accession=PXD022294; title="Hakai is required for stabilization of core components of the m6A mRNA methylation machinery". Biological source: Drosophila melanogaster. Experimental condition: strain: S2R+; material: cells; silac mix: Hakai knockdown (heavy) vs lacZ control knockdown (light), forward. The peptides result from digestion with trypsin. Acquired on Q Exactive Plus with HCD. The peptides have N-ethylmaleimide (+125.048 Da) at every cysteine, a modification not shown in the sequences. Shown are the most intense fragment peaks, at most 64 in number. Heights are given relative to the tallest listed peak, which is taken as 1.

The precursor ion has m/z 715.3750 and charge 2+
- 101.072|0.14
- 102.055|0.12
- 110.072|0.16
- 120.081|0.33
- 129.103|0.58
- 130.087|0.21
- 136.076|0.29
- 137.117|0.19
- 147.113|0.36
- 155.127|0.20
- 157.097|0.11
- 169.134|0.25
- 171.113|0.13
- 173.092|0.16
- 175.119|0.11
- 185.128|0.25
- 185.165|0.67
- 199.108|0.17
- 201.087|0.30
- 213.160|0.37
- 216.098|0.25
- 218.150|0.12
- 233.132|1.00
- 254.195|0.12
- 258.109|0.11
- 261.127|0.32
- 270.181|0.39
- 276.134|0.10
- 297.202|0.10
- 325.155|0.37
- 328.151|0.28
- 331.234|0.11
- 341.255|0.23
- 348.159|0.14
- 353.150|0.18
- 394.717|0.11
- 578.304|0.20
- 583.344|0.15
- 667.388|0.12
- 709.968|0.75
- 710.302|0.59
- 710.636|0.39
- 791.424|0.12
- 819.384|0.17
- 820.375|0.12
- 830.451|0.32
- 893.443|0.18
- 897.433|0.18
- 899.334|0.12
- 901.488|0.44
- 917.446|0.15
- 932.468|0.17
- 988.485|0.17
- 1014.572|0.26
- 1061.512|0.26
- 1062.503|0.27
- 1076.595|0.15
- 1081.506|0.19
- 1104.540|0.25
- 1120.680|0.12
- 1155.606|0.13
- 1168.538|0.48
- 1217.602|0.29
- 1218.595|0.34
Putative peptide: AESQLAYELQAAK[+8.0142]
Certainty: strong, 90%
Chemical formula: C56[13C]6H100N14[15N]2O22; Calculated mass: 1428.7340 Da; Explained intensity: 16%; Bond coverage: 7 of 12; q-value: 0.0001; Protein match: Flotillin-2 (Flo2, O61492); Organism: Drosophila melanogaster
Peak identities:
| m/z | ion |
|---|---|
| 901.488 | y8 |
| 830.451 | y7 |
| 201.087 | b2 |
| 136.076 | immonium Y |
| 1014.572 | y9 |
| 155.127 | y1 |
| 137.117 | y1-H2O |
| 173.092 | a2 |
| 101.072 | immonium Q |
| 102.055 | immonium E |
| 667.388 | y6 |
| 297.202 | y3 |